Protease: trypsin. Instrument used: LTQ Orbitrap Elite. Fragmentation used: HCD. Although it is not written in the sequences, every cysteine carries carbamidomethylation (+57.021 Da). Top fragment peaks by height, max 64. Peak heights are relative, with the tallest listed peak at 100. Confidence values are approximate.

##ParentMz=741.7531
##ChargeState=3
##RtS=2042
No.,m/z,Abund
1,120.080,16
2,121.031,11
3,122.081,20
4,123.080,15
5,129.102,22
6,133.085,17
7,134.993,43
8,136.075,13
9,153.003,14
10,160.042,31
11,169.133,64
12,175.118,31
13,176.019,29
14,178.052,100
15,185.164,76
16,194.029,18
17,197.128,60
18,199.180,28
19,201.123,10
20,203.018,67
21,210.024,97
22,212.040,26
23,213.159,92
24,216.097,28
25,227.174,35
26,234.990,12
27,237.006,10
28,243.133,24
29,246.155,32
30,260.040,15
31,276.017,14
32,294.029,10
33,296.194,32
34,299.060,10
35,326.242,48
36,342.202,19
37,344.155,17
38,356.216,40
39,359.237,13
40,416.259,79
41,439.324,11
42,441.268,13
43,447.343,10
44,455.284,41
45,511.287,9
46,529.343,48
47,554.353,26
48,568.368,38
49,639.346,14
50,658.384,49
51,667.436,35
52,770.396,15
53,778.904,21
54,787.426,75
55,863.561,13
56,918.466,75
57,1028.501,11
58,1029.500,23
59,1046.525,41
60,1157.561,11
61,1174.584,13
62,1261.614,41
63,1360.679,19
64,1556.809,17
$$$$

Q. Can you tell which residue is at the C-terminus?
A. R, arginine.

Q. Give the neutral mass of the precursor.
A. A neutral mass of 2222.237 Da follows from (m/z − 1.00728) × 3.

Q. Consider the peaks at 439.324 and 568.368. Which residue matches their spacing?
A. Peak-to-peak difference 129.044; matches glutamate (E), residue mass 129.043.

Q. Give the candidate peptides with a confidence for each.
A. LVLLEVPVVSQQMEELGLAR [near certain, 99%]

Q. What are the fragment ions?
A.
175.118 → y1
246.155 → y2
359.237 → y3
416.259 → y4
529.343 → y5
658.384 → y6
787.426 → y7
918.466 → y8
1046.525 → y9
1174.584 → y10
1261.614 → y11
1360.679 → y12
1556.809 → y14
778.904 → y14²⁺
213.159 → b2
326.242 → b3
439.324 → b4
568.368 → b5
667.436 → b6
863.561 → b8
770.396 → y7-NH3
1029.500 → y9-NH3
1157.561 → y10-NH3
185.164 → a2
169.133 → internal-VP-CO
197.128 → internal-VP
199.180 → internal-LL-CO
216.097 → internal-SQ
227.174 → internal-LL
243.133 → internal-LE
296.194 → internal-VPV
342.202 → internal-LEV
344.155 → internal-SQQ
356.216 → internal-LLE
455.284 → internal-VLLE
511.287 → internal-PVVSQ
639.346 → internal-PVVSQQ

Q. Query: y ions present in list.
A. y1, y2, y3, y4, y5, y6, y7, y8, y9, y10, y11, y12 and y14.